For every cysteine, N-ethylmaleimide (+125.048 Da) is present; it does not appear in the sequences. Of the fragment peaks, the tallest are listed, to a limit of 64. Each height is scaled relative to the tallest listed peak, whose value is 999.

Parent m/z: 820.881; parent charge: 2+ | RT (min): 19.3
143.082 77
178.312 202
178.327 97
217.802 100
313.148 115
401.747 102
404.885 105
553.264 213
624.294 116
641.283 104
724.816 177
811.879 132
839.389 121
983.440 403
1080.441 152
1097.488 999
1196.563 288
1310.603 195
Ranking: {"AASTNVNGSSQASTSMK": "99%"}
Elemental formula: C63H109N21O28S | Matched intensity: 75% | Cleavages seen: 8 of 16 | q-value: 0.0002 | Precursor neutral mass: 1639.747 Da | Order taken from the database: S3-T4, G8-S9, S10-Q11, S13-K17
Ions assigned:
- b2, 143.08
- b4-H2O, 313.15
- y5, 553.26
- y6, 624.29
- b7-NH3, 641.28
- prec-H2O^2, 811.88
- y8, 839.39
- y10, 983.44
- y11, 1097.49
- y12, 1196.56
- y13, 1310.60

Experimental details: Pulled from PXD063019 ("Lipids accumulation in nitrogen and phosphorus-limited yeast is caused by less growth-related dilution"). Species listed for the study: Yarrowia lipolytica and Rhodotorula toruloides. The sample was digested using trypsin. Fragmentation used: HCD.